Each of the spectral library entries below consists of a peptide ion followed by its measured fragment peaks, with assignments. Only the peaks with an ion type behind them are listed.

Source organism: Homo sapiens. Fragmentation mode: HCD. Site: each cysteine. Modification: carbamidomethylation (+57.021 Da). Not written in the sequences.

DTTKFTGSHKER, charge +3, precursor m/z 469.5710
110.0711 23 immonium H
175.1187 28 y1
189.0861 37 a2
199.0702 12 b2-18
212.1381 5 int(TK-18)
217.0808 21 b2
230.1493 17 int(TK)
285.1605 33 y4^2
300.1177 20 b3-18
304.1617 16 y2
328.6750 8 y5^2
357.1860 17 y6^2
363.8629 6 y9^3
397.5464 22 y10^3
407.7109 28 y7^2
431.2291 34 y11^3
432.2553 55 y3
463.5663 92 parent-18^3
472.2404 19 y8-18^2
481.2440 100 y8^2
536.2858 5 y9-18^2
536.7828 14 y9-17^2
545.2913 50 y9^2
552.2748 6 b10^2
569.3129 17 y4
595.8162 52 y10^2
713.3622 24 y6
814.4136 30 y7
961.4846 31 y8
Probability: 99%

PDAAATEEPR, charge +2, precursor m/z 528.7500
143.0821 2 int(AA)
158.0940 1 y1-17
175.1189 12 y1
185.0921 32 a2
213.0870 90 b2
214.1206 2 int(AAA)
231.0984 3 int(TE)
255.1458 7 y2-17
266.1127 3 b3-18
272.1715 100 y2
284.1238 90 b3
327.1656 13 a4
337.1517 15 b4-18
355.1609 39 b4
383.2071 2 y3-18
398.2032 12 a5
401.2132 14 y3
408.1872 3 b5-18
426.1977 17 b5
509.2352 7 b6-18
519.7493 3 parent-18^2
631.3051 68 y5
684.3356 6 y6-18
702.3419 77 y6
773.3780 34 y7
785.3339 3 b8
826.4102 4 y8-18
844.4164 61 y8
959.4434 36 y9
Probability: 99%

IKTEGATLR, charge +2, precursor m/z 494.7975
158.0935 1 y1-17
175.1198 5 y1
203.1030 1 int(TE-28)
225.1609 1 b2-17
231.0977 1 int(TE)
242.1876 15 b2
343.2358 1 b3
429.2489 3 y8-18^2
429.7441 6 y8-17^2
438.2533 21 y8^2
485.7918 9 parent-18^2
517.3134 18 y5
646.3552 20 y6
729.3934 10 y7-18
747.4034 100 y7
875.4988 4 y8
Probability: 99%